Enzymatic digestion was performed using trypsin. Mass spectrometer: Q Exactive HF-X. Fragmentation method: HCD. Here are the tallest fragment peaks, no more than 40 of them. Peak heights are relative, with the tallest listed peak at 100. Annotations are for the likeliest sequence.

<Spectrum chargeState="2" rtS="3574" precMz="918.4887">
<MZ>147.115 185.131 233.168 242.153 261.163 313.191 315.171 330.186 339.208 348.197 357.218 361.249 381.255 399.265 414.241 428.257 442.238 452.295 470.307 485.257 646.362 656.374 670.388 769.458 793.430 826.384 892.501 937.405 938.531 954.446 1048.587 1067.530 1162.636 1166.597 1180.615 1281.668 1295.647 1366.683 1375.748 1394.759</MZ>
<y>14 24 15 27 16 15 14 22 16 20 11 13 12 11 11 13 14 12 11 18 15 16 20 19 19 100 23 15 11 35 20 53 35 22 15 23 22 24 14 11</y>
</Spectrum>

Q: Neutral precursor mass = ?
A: 1834.963 Da, the result of (m/z minus 1.00728) times 2.

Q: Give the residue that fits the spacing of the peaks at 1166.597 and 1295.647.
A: With a residue mass of 129.043, glutamate (E) matches the gap of 129.050.

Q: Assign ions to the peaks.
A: 485.26 (y3 +FYR), 826.38 (y6 +PED), 954.45 (y7 +Q), 1067.53 (y8 +L), 1166.60 (y9 +V), 1295.65 (y10 +E), 1366.68 (y11 +A), 185.13 (b2 +AL), 399.27 (b4 +IT), 470.31 (b5 +A), 670.39 (b7 +AE), 769.46 (b8 +V), 381.26 (b4-H2O), 452.30 (b5-H2O), 242.15 (int. LQ), 339.21 (int. LQP), 357.22 (int. ITAA)

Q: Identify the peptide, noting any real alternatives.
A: ALITAAEVLQPEDFYR
Certainty: 99%
Alternatives: none close

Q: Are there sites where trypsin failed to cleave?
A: Missed cleavages: none.

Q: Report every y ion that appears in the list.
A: y3, y6, y7, y8, y9, y10 and y11.